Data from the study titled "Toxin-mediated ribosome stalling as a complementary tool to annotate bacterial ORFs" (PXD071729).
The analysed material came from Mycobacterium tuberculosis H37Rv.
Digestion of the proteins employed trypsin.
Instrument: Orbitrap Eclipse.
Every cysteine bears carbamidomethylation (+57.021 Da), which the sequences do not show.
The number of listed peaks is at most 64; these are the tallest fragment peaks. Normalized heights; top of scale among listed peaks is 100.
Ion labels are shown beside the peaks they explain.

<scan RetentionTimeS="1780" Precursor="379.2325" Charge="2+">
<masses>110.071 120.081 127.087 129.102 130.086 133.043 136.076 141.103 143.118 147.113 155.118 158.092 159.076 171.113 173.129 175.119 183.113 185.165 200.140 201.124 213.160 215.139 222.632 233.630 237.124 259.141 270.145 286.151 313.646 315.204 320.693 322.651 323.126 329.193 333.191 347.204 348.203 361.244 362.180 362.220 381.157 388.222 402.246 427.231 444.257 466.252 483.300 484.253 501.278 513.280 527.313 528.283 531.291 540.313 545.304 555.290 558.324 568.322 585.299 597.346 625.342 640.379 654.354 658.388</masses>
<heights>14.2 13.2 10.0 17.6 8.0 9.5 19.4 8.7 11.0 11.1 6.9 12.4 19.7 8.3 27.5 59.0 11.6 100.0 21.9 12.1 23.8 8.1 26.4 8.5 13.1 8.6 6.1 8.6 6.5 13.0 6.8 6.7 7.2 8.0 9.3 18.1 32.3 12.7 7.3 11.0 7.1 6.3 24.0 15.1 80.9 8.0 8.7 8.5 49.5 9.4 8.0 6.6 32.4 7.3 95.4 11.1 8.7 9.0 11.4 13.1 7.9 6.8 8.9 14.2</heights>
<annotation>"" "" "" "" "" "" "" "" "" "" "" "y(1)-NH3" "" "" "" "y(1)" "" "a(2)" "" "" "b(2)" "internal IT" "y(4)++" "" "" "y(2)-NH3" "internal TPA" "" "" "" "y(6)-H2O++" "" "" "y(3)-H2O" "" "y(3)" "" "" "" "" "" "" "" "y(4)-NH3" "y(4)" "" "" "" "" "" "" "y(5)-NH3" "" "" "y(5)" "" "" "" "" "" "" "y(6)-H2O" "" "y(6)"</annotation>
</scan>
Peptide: VITPATR - high, 99%
Error: +1.4 ppm
Species: Mycobacterium tuberculosis